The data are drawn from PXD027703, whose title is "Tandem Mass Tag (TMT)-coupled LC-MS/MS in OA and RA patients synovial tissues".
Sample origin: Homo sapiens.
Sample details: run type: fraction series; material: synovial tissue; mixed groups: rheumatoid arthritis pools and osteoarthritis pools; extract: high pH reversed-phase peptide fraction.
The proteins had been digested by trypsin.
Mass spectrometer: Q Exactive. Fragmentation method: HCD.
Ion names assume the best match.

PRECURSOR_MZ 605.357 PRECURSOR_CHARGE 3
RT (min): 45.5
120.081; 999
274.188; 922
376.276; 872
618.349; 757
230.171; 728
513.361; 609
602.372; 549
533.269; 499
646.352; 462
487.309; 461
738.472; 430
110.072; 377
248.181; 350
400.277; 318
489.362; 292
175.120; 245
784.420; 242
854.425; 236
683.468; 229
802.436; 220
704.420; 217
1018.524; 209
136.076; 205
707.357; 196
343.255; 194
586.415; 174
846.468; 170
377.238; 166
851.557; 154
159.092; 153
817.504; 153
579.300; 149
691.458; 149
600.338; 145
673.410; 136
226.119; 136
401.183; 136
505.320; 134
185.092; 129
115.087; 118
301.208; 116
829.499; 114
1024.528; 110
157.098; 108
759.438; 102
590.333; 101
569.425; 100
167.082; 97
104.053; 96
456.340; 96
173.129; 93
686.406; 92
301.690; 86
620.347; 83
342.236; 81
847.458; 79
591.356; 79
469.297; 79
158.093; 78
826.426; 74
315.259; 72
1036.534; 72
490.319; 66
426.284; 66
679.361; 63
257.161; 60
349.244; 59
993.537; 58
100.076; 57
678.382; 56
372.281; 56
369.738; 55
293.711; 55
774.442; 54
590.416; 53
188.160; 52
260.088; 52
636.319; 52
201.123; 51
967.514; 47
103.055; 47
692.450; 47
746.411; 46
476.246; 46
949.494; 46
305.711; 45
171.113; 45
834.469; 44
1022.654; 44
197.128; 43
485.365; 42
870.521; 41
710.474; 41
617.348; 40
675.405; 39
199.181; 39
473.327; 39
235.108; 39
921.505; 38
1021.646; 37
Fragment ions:
y1 376.276
y2 489.362
y3 590.416
y4 691.458
b1 377.238
b3 579.300
b4 636.319
b5 707.357
b6 854.425
b7 967.514
b8 1024.528
b7-H2O 949.494
a1 349.244
a5 679.361
a6 826.426
int SDG 260.088
immonium F 120.081
tag ion 230.171
Assignment: (+229.16)-FSDGAFLGVTTLK(+229.16)
Assignment confidence: 99%
Runners-up: none close
PTMs: a TMT 6/10/11-plex tag on the N-terminus and a TMT 6/10/11-plex tag on K13 | Formula: C79[13C]8H138N16[15N]2O23 | Intensity explained: 26% | Bond coverage: 11 of 12 | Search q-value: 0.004